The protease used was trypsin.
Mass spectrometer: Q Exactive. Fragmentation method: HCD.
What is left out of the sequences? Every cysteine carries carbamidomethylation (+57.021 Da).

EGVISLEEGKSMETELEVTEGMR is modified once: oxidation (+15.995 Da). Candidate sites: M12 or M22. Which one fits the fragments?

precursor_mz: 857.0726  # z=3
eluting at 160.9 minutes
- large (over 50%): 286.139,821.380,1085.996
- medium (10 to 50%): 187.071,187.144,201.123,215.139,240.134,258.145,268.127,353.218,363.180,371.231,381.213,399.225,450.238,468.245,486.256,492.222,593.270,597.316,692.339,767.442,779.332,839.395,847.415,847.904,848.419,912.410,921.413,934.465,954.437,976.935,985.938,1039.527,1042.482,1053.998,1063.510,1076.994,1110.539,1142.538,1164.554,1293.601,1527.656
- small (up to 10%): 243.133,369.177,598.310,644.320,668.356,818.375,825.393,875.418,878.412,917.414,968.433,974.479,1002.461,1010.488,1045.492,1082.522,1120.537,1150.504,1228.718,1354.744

The site is M12, and the peptide is written EGVISLEEGKSM(+15.99)ETELEVTEGMR. The ions y(5) at 593.270, y(6) at 692.339 and y(7) at 821.380 fit M12 and not M22.

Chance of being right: 99%
Peak annotations:
187.071 b(2)
201.123 int IS
215.139 int LE-CO
243.133 int LE
258.145 a(3)
268.127 b(3)-H2O
286.139 b(3)
363.180 y(3)
371.231 a(4)
381.213 b(4)-H2O
399.225 b(4)
468.245 b(5)-H2O
486.256 b(5)
492.222 y(4)
593.270 y(5)
692.339 y(6)
818.375 b(15)^2
821.380 y(7)
912.410 y(16)-H2O^2
921.413 y(16)^2
934.465 y(8)
976.935 y(17)-H2O^2
985.938 y(17)^2
1042.482 y(18)^2
1045.492 y(9)-H2O
1053.998 y(19)-CH4SO^2
1063.510 y(9)
1076.994 y(19)-H2O^2
1085.996 y(19)^2
1110.539 y(20)-CH4SO^2
1142.538 y(20)^2
1164.554 y(10)
1293.601 y(11)
1527.656 y(13)